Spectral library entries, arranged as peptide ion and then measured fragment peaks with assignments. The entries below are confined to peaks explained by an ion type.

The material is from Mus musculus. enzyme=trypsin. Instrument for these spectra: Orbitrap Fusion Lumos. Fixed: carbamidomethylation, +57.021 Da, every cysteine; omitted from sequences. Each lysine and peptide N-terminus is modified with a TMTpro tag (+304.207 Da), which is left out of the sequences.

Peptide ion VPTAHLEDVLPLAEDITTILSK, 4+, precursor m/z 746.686
110.071 4 immonium H
183.149 3 int LP-CO
201.086 3 int AE
201.123 3 int LS
211.144 4 int LP
282.181 4 int PLA
316.113 5 int AED
404.282 7 b1
411.223 4 int PLAE
451.319 22 y1
526.250 20 int PLAED
538.351 36 y2
639.334 4 int PLAEDI
651.435 30 y3
673.419 8 b4
764.518 6 y4
810.478 15 b5
865.566 3 y5
923.562 9 b6
1052.604 10 b7
1167.631 67 b8
1238.704 18 a9
1266.699 83 b9
1351.787 7 a10
1361.772 5 b10-H2O
1379.782 100 b10
1476.835 14 b11
1589.919 18 b12
1660.956 8 b13
1789.997 3 b14
1905.023 26 b15
Certainty: high, 99%

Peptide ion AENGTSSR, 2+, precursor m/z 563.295
112.087 21 immonium R-NH3
158.092 33 y1-NH3
175.119 100 y1
245.124 16 y2-NH3
262.151 11 y2
305.214 18 tag ion
332.156 16 y3-NH3
348.256 12 a1
376.251 28 b1
505.293 30 b2
507.251 17 y5
554.287 9 prec-H2O(2+)
604.267 22 y6-NH3
619.336 17 b3
621.294 60 y6
676.357 26 b4
750.336 15 y7
759.392 9 b5-H2O
864.436 9 b6
Certainty: high, 99%

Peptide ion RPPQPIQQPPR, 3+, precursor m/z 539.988
158.092 8 y1-NH3
175.118 30 y1
255.144 18 y2-NH3
271.172 16 b2-NH3(2+)
305.213 20 tag ion
323.170 11 int PPQ
352.197 30 y3-NH3
369.223 23 y3
392.244 16 b4(2+)
561.341 16 b7(2+)
608.320 34 y5-NH3
625.343 13 y5
835.477 54 y7
963.538 8 y8
993.614 17 b6
1060.591 19 y9
1157.639 100 y10
1249.732 11 b8
1617.948 26 prec
Certainty: high, 99%